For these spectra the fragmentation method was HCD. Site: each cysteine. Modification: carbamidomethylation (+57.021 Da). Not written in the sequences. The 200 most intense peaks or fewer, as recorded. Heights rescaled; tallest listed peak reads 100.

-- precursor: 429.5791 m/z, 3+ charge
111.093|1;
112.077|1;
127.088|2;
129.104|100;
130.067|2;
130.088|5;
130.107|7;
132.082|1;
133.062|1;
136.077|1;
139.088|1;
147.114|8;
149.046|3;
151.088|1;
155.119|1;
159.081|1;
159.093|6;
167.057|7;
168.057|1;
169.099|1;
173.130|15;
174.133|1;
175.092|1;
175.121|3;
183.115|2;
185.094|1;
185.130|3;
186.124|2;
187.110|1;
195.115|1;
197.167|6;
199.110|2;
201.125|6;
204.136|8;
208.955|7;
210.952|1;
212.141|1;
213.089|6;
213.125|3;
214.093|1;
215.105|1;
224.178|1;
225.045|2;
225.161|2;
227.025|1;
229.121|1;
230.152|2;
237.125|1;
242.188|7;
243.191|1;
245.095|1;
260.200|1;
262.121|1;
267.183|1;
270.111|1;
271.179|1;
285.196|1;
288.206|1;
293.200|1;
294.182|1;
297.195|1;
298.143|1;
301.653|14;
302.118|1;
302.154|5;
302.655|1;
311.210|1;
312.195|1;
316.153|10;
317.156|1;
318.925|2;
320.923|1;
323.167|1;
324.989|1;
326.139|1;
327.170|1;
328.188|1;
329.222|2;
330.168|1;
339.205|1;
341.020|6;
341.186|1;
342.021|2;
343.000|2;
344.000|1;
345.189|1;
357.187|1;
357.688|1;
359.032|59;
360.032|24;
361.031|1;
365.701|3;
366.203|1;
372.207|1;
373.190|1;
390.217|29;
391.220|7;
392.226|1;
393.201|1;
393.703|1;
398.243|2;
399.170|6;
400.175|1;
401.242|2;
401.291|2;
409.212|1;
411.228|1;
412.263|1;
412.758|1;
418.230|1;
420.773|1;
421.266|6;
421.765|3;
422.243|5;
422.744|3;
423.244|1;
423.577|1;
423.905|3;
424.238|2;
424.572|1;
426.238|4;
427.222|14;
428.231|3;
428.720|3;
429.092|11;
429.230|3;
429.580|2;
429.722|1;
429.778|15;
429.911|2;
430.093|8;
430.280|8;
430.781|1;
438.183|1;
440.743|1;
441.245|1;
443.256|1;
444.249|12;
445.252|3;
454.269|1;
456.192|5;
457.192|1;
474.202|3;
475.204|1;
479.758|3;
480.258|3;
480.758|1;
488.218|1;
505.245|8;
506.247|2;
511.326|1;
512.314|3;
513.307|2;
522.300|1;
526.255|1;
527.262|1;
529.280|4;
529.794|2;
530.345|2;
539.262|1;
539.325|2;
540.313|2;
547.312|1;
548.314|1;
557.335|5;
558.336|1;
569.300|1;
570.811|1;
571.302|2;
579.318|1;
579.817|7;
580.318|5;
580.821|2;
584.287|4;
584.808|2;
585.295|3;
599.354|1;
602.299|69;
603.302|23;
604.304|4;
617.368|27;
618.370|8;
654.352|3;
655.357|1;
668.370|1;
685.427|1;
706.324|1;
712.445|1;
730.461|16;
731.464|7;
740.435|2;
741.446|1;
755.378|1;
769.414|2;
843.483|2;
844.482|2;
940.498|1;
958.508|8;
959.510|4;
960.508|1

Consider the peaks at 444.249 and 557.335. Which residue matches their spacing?
The gap is 113.086, which matches leucine or isoleucine (L/I), residue mass 113.084.

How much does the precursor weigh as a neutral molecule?
1285.715 Da, from (m/z − 1.00728) × 3.

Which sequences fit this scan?
- KTVDLKPDWGK - 99%

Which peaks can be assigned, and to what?
129.104: y1-H2O, 602.299: y5, 390.217: y3, 603.302: y5 isotope, 301.653: y5++, 427.222: b4-NH3, 444.249: b4, 316.153: int. TVD, 147.114: y1, 204.136: y2, 958.508: y8, 505.245: y4, 391.220: y3 isotope, 579.817: y10++, 130.107: y1-H2O isotope, 159.093: imm. W, 399.170: int. PDW, 130.088: y1-NH3, 557.335: b5, 422.243: y7++, 302.154: y5++ isotope, 456.192: int. PDWG, 580.318: y10++ isotope, 584.287: y5-H2O, 959.510: y8 isotope, 426.238: b4-H2O, 604.304: y5 2nd isotope, 423.905: prec-NH3+++, 213.125: b2-NH3, 479.758: y8++, 422.744: y7++ isotope, 445.252: b4 isotope, 480.258: y8++ isotope, 365.701: y6++, 585.295: y5-H2O isotope, 580.821: y10++ 2nd isotope, 539.325: b5-H2O, 329.222: b3, 843.483: y7, 424.238: prec-NH3+++ isotope, 429.580: prec+++, 506.247: y4 isotope, 230.152: b2, 429.911: prec+++ isotope, 571.302: y10-NH3++, 186.124: y2-H2O, 844.482: y7 isotope, 685.427: b6, 373.190: y3-NH3, 400.175: int. PDW isotope, 960.508: y8 2nd isotope, 212.141: b2-H2O, 457.192: int. PDWG isotope, 298.143: int. TVD-H2O, 366.203: y6++ isotope, 558.336: b5 isotope, 317.156: int. TVD isotope, 187.110: y2-NH3, 424.572: prec-NH3+++ 2nd isotope, 527.262: int. KPDW, 311.210: b3-H2O, 454.269: int. DLKP, 570.811: b10++, 302.655: y5++ 2nd isotope, 372.207: y3-H2O, 312.195: b3-NH3, 423.244: y7++ 2nd isotope, 940.498: y8-H2O, 328.188: int. VDL, 357.187: y6-NH3++, 392.226: y3 2nd isotope, 341.186: int. KPD, 480.758: y8++ 2nd isotope, 440.743: b8-NH3++, 488.218: y4-NH3, 357.688: y6-NH3++ isotope